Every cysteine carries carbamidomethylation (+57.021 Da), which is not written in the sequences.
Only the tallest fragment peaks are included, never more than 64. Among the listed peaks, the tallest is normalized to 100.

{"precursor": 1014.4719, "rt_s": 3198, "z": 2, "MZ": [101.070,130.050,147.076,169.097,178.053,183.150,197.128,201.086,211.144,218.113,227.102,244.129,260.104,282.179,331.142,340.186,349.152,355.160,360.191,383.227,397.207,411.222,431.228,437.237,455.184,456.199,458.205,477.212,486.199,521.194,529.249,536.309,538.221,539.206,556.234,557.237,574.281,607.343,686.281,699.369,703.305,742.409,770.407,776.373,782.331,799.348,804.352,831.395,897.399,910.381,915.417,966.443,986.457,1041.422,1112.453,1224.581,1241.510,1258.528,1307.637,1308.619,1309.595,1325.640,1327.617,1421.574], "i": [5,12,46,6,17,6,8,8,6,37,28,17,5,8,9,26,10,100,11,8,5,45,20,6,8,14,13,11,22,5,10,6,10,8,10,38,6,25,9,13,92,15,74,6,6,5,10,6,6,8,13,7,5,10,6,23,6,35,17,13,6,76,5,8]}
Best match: APLEPVYPGDNATPEQMAQ, probability 99%
Monoisotopic mass: 2026.9306 Da
Error: -0.7 ppm
Bond coverage: 11 of 18
Source protein: Pancreatic polypeptide prohormone (PPY, P01298)
Stretches of unproven order: A1-P2, P5-V6, P8-A12, P14-E15
Fragment matches: 101.07 Q immonium, 130.05 y1-NH3, 147.08 y1, 169.10 b2, 183.15 internal PL-CO, 197.13 internal PV, 201.09 y2-NH3, 211.14 internal PL, 218.11 y2, 227.10 internal EP, 260.10 internal QM, 282.18 b3, 331.14 y3-H2O, 340.19 internal PLE, 349.15 y3, 355.16 internal PEQ, 360.19 internal PVY, 383.23 a4, 411.22 b4, 437.24 internal PLEP, 455.18 internal PGDNA, 477.21 y4, 486.20 internal PEQM, 536.31 internal PLEPV, 556.23 internal PGDNAT, 557.24 internal PEQMA, 607.34 b6, 686.28 y6-NH3, 699.37 internal PLEPVY, 703.31 y6, 742.41 a7, 770.41 b7, 804.35 y7, 1224.58 b12, 1241.51 y12-NH3, 1258.53 y12, 1308.62 b13-NH3, 1325.64 b13

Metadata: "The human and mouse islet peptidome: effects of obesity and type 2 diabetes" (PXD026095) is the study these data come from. Species listed for the study: Homo sapiens and Mus musculus. No digest: the peptides were measured without adding a protease. Instrument | Q Exactive.